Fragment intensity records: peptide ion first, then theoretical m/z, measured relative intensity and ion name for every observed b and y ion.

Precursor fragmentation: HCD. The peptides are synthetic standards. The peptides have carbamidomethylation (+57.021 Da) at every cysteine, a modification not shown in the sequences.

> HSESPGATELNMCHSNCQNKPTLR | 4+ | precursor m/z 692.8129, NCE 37
486.303/100 y4, 225.098/31 b2, 595.247/31 b6, 666.284/29 b7, 441.173/26 b4, 896.374/25 b9
677.836/23 y11²⁺, 175.119/20 y1, 880.393/19 y14²⁺, 1217.606/19 y10, 728.441/17 y6, 757.851/17 y12²⁺
614.398/13 y5, 767.332/13 b8, 936.935/12 y15²⁺, 823.371/10 y13²⁺, 1130.573/10 y9, 354.141/9 b3
1016.531/9 y8, 609.306/8 y10²⁺, 856.500/8 y7, 1354.664/8 y11, 384.170/6 b8²⁺, 389.251/6 y3
1001.456/5 y16²⁺, 288.203/4 y2, 1009.458/4 b10, 1051.980/4 y17²⁺, 1116.009/4 y19²⁺, 1123.501/4 b11
243.655/3 y4²⁺, 269.616/3 b5²⁺, 298.127/3 b6²⁺, 333.646/3 b7²⁺, 508.769/3 y8²⁺, 549.250/3 y13³⁺
776.693/3 y20³⁺, 1514.695/3 y12, 448.691/2 b9²⁺, 587.264/2 y14³⁺, 624.959/2 y15³⁺, 1087.499/2 y18²⁺
307.703/1 y5²⁺, 452.226/1 y11³⁺, 505.570/1 y12³⁺, 565.790/1 y9²⁺, 667.973/1 y16³⁺, 865.378/1 b23³⁺
876.857/1 b16²⁺, 1164.536/1 y20²⁺, 1254.542/1 b12

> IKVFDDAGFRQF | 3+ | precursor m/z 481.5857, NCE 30
654.336/100 y5, 597.314/33 y4, 450.246/28 y3, 718.377/27 b6, 725.373/14 y6, 242.186/11 b2
166.086/9 y1, 359.692/8 b6²⁺, 603.350/8 b5, 665.333/8 y11²⁺, 341.255/6 b3, 840.400/4 y7
299.161/3 y4²⁺, 327.672/3 y5²⁺, 639.336/3 b11²⁺, 846.436/3 b8, 955.427/3 y8, 302.179/2 b5²⁺
488.323/2 b4, 575.306/2 b10²⁺

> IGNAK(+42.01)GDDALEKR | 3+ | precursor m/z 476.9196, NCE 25
658.334/100 y12²⁺, 629.823/34 y11²⁺, 537.283/23 y9²⁺, 572.801/22 y10²⁺, 452.230/16 y8²⁺, 171.113/9 b2
903.453/8 y8, 308.692/6 y5²⁺, 285.156/5 b3, 356.193/4 b4, 366.206/4 y6²⁺, 432.257/4 y3
303.214/3 y2, 545.341/3 y4, 616.378/3 y5, 175.119/2 y1, 526.298/2 b5, 731.405/2 y6
813.374/2 b8, 273.174/1 y4²⁺, 846.432/1 y7, 884.411/1 b9, 1073.559/1 y9

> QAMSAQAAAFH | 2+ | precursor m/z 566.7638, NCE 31
156.077/100 y1, 303.145/41 y2, 802.384/41 y8, 516.257/39 y5, 200.103/33 b2, 445.219/32 y4
933.425/29 y9, 715.352/27 y7, 374.182/26 y3, 644.315/21 y6, 331.143/17 b3, 1004.462/7 y10
358.180/5 y7²⁺, 489.213/4 b5, 418.175/3 b4, 322.661/2 y6²⁺, 467.216/2 y9²⁺, 401.696/1 y8²⁺

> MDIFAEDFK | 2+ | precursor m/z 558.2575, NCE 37
247.075/100 b2, 294.181/82 y2, 756.356/73 y6, 609.288/56 y5, 409.208/34 y3, 147.113/27 y1
984.467/24 y8, 869.440/21 y7, 538.251/20 y4, 360.159/11 b3

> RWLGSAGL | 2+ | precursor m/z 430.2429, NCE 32
132.102/100 y1, 728.384/100 b7, 189.123/85 y2, 600.325/62 b5, 671.362/50 b6, 513.293/17 b4
456.272/13 b3, 343.188/8 b2, 260.160/5 y3, 300.666/1 b5²⁺

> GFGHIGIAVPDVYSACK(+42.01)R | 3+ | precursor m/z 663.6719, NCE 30
663.324/100 y5, 826.388/87 y6, 852.473/85 b9, 569.283/57 b6, 753.404/55 b8, 576.292/38 y4
1137.536/35 y9, 505.255/26 y3, 925.456/21 y7, 1040.483/21 y8, 682.367/18 b7, 1064.552/18 b11
512.262/12 b5, 1163.621/11 b12, 739.377/9 y13²⁺, 413.697/7 y6²⁺, 175.119/6 y1, 399.178/6 b4
532.780/6 b11²⁺, 345.224/5 y2, 332.166/4 y5²⁺, 426.740/3 b9²⁺, 582.314/3 b12²⁺, 377.206/2 b8²⁺
618.806/2 y10²⁺, 288.650/1 y4²⁺

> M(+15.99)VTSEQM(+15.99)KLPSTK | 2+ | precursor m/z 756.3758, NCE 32
432.245/100 y4, 247.111/37 b2, 1265.641/29 y11, 633.324/19 y11²⁺, 1164.593/19 y10, 348.159/18 b3
248.160/17 y2, 545.329/15 y5, 1080.506/15 b9, 673.424/10 y6, 335.193/9 y3, 147.113/8 y1
948.518/8 y8, 582.800/7 y10²⁺, 820.460/7 y7, 1077.561/7 y9, 967.422/5 b8, 539.284/4 y9²⁺
682.858/4 y12²⁺, 564.233/2 b5, 1364.709/2 y12

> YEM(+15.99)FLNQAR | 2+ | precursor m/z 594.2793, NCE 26
748.410/100 y6, 895.445/91 y7, 488.258/85 y4, 601.342/73 y5, 293.113/54 b2, 448.226/54 y7²⁺
440.149/50 b3, 246.156/17 y2, 374.215/17 y3, 512.748/16 y8²⁺, 587.217/14 b4, 175.119/12 y1
700.301/10 b5, 1024.488/10 y8, 374.709/2 y6²⁺, 814.344/2 b6, 1013.440/1 b8

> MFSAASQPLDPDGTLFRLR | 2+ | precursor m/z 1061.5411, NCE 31
1074.605/100 y9, 537.806/54 y9²⁺, 862.526/48 y7, 1048.477/27 b10, 723.313/22 b7, 508.222/9 b5
175.119/8 y1, 700.388/8 y12²⁺, 366.148/4 b3, 437.185/4 b4, 595.254/4 b6, 1260.557/4 b12
279.116/3 b2, 288.203/3 y2, 1399.769/3 y12, 807.934/2 y14²⁺, 922.487/2 y17²⁺, 933.450/2 b9
843.452/1 y15²⁺

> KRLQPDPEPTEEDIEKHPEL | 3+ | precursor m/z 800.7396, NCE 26
738.426/100 b6, 718.849/90 y12²⁺, 831.896/67 y14²⁺, 358.197/64 y3, 964.521/58 b8, 482.764/37 b8²⁺
369.716/20 b6²⁺, 768.370/16 b13²⁺, 752.394/15 y6, 1022.011/14 b17²⁺, 526.346/13 b4, 710.857/13 b12²⁺
889.434/13 b15²⁺, 646.336/12 b11²⁺, 495.256/10 y4, 953.481/10 b16²⁺, 980.505/10 y8, 623.351/9 y5
824.912/9 b14²⁺, 865.478/8 y7, 1109.547/8 y9, 1436.690/7 y12, 531.291/6 b9²⁺, 581.814/6 b10²⁺
619.799/5 y10²⁺, 937.936/5 y16²⁺, 1238.590/5 y10, 418.243/4 b7²⁺, 555.277/4 y9²⁺, 1339.638/4 y11
433.243/3 y7²⁺, 490.756/3 y8²⁺, 670.322/3 y11²⁺, 783.370/3 y13²⁺, 261.145/2 y2, 312.203/1 b5²⁺

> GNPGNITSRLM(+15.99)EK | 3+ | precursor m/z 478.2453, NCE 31
631.332/100 y11²⁺, 582.806/62 y10²⁺, 172.072/34 b2, 269.124/23 b3, 880.456/22 y7, 554.295/21 y9²⁺
440.731/13 y7²⁺, 497.273/12 y8²⁺, 147.113/9 y1, 779.408/7 y6, 276.155/4 y2, 390.208/4 y6²⁺
993.540/4 y8, 1164.604/4 y10, 1107.583/3 y9, 423.191/2 y3, 536.275/2 y4, 692.376/1 y5

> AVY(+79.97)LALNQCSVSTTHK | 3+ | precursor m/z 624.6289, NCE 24
851.387/100 y14²⁺, 759.400/52 y7, 573.299/42 y5, 598.264/40 b5, 919.430/37 y8, 171.113/36 b2
673.330/34 y12²⁺, 581.269/30 y10²⁺, 414.142/25 b3, 729.872/24 y13²⁺, 711.348/23 b6, 637.812/18 y11²⁺
672.367/16 y6, 147.113/14 y1, 527.227/14 b4, 460.219/13 y8²⁺, 486.267/11 y4, 524.248/11 y9²⁺
1047.489/11 y9, 825.391/9 b7, 953.449/9 b8, 284.172/4 y2

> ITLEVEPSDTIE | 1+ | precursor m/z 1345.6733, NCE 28
661.304/100 y6, 685.377/14 b6, 457.266/13 b4, 790.346/12 y7, 556.334/10 b5, 1085.536/6 b10
215.139/5 b2, 889.415/3 y8, 984.488/3 b9, 1198.620/3 b11, 477.219/2 y4